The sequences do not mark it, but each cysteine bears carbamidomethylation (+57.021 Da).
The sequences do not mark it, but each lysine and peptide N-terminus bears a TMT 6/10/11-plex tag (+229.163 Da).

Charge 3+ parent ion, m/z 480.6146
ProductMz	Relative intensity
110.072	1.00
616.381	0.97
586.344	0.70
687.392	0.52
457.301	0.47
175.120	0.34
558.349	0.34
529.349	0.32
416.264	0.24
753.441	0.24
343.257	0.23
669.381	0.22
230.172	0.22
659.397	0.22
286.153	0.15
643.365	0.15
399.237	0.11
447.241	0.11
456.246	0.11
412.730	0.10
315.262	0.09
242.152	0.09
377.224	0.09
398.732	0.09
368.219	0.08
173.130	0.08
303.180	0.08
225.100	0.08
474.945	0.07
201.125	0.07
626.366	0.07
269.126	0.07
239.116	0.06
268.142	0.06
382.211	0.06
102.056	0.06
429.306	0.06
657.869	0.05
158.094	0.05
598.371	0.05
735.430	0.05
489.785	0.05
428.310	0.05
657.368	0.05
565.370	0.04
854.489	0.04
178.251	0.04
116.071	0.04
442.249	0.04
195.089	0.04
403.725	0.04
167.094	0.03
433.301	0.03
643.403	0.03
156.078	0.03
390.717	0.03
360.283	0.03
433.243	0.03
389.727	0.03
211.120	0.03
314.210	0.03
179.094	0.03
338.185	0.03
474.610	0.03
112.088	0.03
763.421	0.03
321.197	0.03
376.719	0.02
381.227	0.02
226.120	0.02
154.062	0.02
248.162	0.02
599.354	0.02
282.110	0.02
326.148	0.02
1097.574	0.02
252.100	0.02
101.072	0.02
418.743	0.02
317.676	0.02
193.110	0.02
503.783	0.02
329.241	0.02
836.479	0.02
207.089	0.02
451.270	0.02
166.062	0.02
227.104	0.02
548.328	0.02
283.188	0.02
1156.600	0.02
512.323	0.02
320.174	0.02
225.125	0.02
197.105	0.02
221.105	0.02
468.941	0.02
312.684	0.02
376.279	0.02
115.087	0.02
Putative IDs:
1) LNETHSILQR, near certain
Calculated mass: 1438.8095 Da | Error: +8.6 ppm | Matched intensity: 83% | Species: Desulfitobacterium hafniense | Neutral mass: 1438.822 Da | Peptide ends: one end was not made by the enzyme
Matched peaks: Imm-Q (101.07); Imm-E (102.06); Imm-H (110.07); Imm-R-NH3 (112.09); y_1-NH3 (158.09); internal SI-CO (173.13); y_1 (175.12); internal HS-CO (197.11); internal SI (201.13); internal HS-H2O (207.09); internal TH-CO (211.12); internal TH-H2O (221.11); internal HS (225.10); tag ion (230.17); internal TH (239.12); internal LQ (242.15); y_2-NH3 (286.15); y_2 (303.18); internal SIL (314.21); a_1 (315.26); internal HSI-H2O (320.17); internal THS (326.15); internal HSI (338.19); b_1 (343.26); y_6-H2O^2 (368.22); y_6^2 (377.22); y_3-NH3 (399.24); b_5-H2O^2 (403.73); b_5^2 (412.73); y_3 (416.26); y_7-H2O^2 (418.74); a_2 (429.31); b_6-H2O^2 (447.24); internal HSIL (451.27); b_6^2 (456.25); b_2 (457.30); p-H2O^3 (474.61); b_7-H2O^2 (503.78); y_4-NH3 (512.32); y_4 (529.35); a_3 (558.35); b_3 (586.34); y_5-H2O (598.37); y_5-NH3 (599.35); y_5 (616.38); a_4 (659.40); b_4-H2O (669.38); b_4 (687.39); y_6-H2O (735.43); y_6 (753.44); y_7-H2O (836.48); y_7 (854.49); y_9 (1097.57)

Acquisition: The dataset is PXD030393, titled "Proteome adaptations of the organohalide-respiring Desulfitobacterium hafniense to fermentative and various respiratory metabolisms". Taxon: Desulfitobacterium hafniense DCB-2. Sample conditions: strain: DCB-2; material: cells; extract: OFF-Gel peptide fraction; fraction: 10. The enzyme used for digestion was trypsin. The instrument in this experiment was Orbitrap Fusion Lumos; ions were fragmented by HCD.